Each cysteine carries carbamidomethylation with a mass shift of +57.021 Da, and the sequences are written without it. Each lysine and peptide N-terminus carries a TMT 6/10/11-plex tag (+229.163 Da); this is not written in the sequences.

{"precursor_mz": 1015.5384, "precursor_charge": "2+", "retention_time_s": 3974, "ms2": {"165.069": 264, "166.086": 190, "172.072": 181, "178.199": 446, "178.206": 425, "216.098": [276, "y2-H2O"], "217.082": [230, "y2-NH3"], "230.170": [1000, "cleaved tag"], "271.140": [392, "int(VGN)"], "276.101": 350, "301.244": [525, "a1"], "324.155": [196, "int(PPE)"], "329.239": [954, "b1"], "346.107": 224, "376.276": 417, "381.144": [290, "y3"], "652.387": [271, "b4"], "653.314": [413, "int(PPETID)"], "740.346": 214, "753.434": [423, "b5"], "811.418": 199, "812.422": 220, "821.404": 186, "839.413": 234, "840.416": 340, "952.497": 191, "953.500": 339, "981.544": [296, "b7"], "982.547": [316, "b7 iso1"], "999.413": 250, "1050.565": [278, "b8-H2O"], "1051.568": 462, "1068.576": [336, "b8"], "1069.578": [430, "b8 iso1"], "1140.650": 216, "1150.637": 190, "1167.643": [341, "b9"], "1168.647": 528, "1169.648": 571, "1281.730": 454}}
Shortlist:
* VPPETIDSVIVGNVM(ox)QS, probability 0.90
Formula: C85[13C]4H149N20[15N]O30S
Theoretical neutral mass: 2029.0604 Da
Cleavages seen: 7 of 16
Protein match: 3-ketoacyl-CoA thiolase, mitochondrial (Acaa2, Q8BWT1)
Position in protein: 46-62
Organism: Mus musculus
Measured neutral mass: 2029.062 Da

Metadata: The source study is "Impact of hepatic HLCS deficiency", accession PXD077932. Source species: Mus musculus. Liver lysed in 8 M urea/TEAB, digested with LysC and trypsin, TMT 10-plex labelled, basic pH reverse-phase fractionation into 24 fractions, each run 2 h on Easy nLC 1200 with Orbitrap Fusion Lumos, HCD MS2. Recorded for this sample: run type: fraction series; material: liver; genotype: Hlcs floxed; time: 24 h fasted; tmt mix: eGFP-injected control and iCre-injected Hlcs liver knockout; fraction: 13. The proteins underwent trypsin digestion. Fragmentation by HCD; spectra measured on Orbitrap Fusion Lumos.